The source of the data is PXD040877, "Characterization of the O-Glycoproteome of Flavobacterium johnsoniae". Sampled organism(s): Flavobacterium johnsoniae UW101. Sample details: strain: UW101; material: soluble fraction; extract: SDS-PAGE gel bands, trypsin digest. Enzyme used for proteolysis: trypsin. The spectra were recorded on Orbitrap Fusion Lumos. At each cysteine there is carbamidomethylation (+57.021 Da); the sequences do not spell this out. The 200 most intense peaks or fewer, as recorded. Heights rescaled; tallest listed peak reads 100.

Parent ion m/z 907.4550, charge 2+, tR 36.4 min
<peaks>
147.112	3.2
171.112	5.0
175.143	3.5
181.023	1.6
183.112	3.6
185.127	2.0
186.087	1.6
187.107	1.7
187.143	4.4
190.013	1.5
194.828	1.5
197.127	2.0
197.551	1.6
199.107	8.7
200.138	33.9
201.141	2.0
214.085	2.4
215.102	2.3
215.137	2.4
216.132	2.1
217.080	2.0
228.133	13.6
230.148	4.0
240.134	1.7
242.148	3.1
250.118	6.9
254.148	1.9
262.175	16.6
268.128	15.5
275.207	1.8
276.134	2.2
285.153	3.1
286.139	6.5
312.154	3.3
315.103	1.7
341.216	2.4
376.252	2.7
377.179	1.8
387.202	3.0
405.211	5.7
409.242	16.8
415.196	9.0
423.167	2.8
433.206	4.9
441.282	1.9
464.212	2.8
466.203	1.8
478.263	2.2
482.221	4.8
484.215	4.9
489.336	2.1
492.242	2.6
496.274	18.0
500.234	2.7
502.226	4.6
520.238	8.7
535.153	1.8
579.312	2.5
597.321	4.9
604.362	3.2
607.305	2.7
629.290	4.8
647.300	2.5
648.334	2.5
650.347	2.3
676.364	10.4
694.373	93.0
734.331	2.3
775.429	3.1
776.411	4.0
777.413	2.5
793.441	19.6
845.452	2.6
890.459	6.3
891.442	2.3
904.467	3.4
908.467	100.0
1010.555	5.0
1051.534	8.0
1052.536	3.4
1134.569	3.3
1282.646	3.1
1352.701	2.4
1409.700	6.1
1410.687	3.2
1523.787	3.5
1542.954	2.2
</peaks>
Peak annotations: 147.11 is y1, 275.21 is y2, 376.25 is y3, 489.34 is y4, 604.36 is y5, 776.41 is y7, 904.47 is y8, 1051.53 is y9, 228.13 is b2, 341.22 is b3, 1134.57 is y10-CH4SO, 1409.70 is y13-CH4SO, 200.14 is a2, 201.14 is a2 iso1, 777.41 is y7 iso1, 1052.54 is y9 iso1
ID: NILGAFM[Oxidation]FQGDDITKK, 0.99
PTMs: oxidation on M7; Elemental formula: C81H128N20O25S; Monoisotopic mass: 1812.9080 Da; Mass error: -6.9 ppm; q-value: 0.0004; Protein: Probable ATP-binding protein YbiT (Fjoh_0106, A5FNS7); Species: Flavobacterium johnsoniae